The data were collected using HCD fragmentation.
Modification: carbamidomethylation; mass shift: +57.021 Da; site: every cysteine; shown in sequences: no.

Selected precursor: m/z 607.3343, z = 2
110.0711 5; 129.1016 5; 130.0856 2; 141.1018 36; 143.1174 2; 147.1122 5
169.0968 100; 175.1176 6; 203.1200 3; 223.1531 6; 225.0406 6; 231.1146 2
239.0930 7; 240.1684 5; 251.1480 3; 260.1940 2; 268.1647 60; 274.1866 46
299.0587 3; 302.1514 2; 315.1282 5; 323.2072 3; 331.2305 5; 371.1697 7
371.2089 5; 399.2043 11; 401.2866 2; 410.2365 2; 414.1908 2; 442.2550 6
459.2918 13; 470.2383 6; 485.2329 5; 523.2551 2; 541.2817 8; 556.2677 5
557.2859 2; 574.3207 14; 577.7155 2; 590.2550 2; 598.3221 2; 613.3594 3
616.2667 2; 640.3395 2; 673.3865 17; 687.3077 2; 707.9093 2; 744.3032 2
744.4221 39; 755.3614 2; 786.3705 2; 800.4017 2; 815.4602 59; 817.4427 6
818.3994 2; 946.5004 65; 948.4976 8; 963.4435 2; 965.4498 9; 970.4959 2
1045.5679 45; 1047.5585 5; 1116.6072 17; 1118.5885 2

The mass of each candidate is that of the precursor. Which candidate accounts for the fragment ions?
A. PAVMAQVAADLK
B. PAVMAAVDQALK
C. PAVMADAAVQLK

PAVMAAVDQALK, choice B. For the b and y ions, the match counts are 11 for A, 16 for B and 11 for C.

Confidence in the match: 0.99
Peak labels:
* 129.1016 = y1-H2O
* 130.0856 = y1-NH3
* 141.1018 = a2
* 147.1122 = y1
* 169.0968 = b2
* 203.1200 = int VM-CO
* 231.1146 = int VM
* 240.1684 = a3
* 260.1940 = y2
* 268.1647 = b3
* 302.1514 = int AVM
* 315.1282 = int DQA
* 331.2305 = y3
* 371.2089 = a4
* 399.2043 = b4
* 459.2918 = y4
* 470.2383 = b5
* 541.2817 = b6
* 557.2859 = y5-NH3
* 574.3207 = y5
* 598.3221 = precursor-H2O^2
* 673.3865 = y6
* 744.4221 = y7
* 815.4602 = y8
* 946.5004 = y9
* 1045.5679 = y10
* 1116.6072 = y11